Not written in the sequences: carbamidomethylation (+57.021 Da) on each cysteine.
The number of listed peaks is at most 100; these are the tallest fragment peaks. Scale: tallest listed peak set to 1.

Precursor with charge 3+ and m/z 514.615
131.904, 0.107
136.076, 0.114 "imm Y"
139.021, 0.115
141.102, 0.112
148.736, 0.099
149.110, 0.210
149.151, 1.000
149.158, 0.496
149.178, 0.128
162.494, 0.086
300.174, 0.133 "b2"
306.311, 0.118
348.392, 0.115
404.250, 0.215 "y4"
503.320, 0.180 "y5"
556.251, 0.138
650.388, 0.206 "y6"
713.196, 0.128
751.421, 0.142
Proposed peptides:
1. IWYGTGLTFVSGLK [probable, 90%]
Mods: none; Calculated monoisotopic mass: 1540.8290 Da; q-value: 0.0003; Source protein: Long-chain fatty acid transport protein 2 (SLC27A2, O14975); Species: Homo sapiens; Neutral mass: 1540.823 Da; Residues the ladder does not order: I1-W2, Y3-T8, S11-K14

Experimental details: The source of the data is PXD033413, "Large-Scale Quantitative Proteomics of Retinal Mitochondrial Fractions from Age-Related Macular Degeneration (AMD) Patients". Origin (species): Homo sapiens. Recorded for this sample: material: retinal pigment epithelium, organelle-enriched fraction; clinical group: early AMD (Minnesota Grading System stage 2). Peptides were generated by digestion with trypsin. The mass spectrometer used for acquisition was Orbitrap Fusion Lumos.